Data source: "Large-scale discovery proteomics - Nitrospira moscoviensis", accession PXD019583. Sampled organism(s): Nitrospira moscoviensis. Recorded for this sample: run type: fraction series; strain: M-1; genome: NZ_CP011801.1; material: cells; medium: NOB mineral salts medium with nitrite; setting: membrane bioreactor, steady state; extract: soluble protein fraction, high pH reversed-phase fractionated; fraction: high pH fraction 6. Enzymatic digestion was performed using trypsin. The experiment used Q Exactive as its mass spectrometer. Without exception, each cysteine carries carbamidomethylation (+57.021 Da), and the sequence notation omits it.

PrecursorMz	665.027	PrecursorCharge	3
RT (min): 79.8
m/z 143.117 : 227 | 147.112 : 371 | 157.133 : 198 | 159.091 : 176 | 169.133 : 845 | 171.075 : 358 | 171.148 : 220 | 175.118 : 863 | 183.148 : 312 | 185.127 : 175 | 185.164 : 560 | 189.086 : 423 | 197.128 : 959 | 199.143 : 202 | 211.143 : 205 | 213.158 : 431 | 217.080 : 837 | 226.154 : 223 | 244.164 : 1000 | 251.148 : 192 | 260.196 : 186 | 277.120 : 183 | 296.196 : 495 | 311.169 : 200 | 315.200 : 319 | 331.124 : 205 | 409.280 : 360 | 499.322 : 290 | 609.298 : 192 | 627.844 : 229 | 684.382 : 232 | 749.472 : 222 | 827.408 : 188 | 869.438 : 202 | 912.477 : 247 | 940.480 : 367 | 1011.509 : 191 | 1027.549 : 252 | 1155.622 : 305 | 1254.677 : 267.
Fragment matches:
m/z 147.112: y1
m/z 244.164: y2
m/z 315.200: y3
m/z 499.322: y5
m/z 749.472: y7
m/z 1027.549: y9
m/z 1155.622: y10
m/z 1254.677: y11
m/z 627.844: y11^2
m/z 684.382: y12^2
m/z 217.080: b2
m/z 331.124: b3
m/z 226.154: y2-H2O
m/z 189.086: a2
m/z 296.196: internal PVV
m/z 311.169: internal NPV
m/z 409.280: internal PVVL
First choice: TDNPVVLVQDYHLALAPK
Match confidence: almost certain, 99%
Modified residues: none; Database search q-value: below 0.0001; Source protein: Alpha,alpha-trehalose-phosphate synthase (UDP-forming) (NITMOv2_2494, A0A0K2GE99); Residues: 391-408; Residues the ladder does not order: T1-D2, P4-V6, D10-Y11, H12-L13, A14-L15